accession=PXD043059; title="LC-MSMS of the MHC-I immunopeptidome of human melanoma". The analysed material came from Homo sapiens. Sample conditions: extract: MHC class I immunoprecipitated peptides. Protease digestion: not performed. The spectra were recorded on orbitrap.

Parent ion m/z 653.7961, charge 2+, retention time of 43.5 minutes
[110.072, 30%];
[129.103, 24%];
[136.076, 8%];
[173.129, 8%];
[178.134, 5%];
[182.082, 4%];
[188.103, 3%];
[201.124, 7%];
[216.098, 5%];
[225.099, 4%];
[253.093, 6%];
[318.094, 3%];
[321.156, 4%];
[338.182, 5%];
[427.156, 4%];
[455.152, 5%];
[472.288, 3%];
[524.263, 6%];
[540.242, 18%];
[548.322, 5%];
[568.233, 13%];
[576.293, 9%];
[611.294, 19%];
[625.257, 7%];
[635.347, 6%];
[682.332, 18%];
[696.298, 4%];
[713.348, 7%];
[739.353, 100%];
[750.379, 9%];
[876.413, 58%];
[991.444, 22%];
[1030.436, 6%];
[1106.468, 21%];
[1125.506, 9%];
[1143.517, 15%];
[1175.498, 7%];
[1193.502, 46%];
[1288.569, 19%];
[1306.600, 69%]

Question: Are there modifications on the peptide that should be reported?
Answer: Negative.

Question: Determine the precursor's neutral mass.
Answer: The expression (m/z − 1.00728) × 2 evaluates to 1305.578 Da.

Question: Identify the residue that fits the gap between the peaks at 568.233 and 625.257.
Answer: The gap comes to 57.024. The residue that fits is glycine (G), residue mass 57.021.

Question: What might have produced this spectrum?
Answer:
  LSDDHGASWRY, probability 99%

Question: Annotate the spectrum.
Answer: y1 (182.082); y2 (338.182); y3 (524.263); y4 (611.294); y5 (682.332); y6 (739.353); y7 (876.413); y8 (991.444); y9 (1106.468); y10 (1193.502); b2 (201.124); b5 (568.233); b6 (625.257); b7 (696.298); b10 (1125.506); y2-NH3 (321.156); y10-H2O (1175.498); a2 (173.129); a5 (540.242); int(GAS) (216.098); int(DH-CO) (225.099); int(DH) (253.093); int(SDD) (318.094); int(SDDH) (455.152); Imm-H (110.072); Imm-Y (136.076)

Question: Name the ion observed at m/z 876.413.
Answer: Ion y7 is the peak at m/z 876.413: the last 7 residues (HGASWRY), charge 1+.

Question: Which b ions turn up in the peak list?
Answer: b2, b5, b6, b7 and b10.

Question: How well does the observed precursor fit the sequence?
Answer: The error is +2.9 ppm relative to the theoretical m/z of 653.7942.

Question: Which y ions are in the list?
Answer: y1, y2, y3, y4, y5, y6, y7, y8, y9 and y10.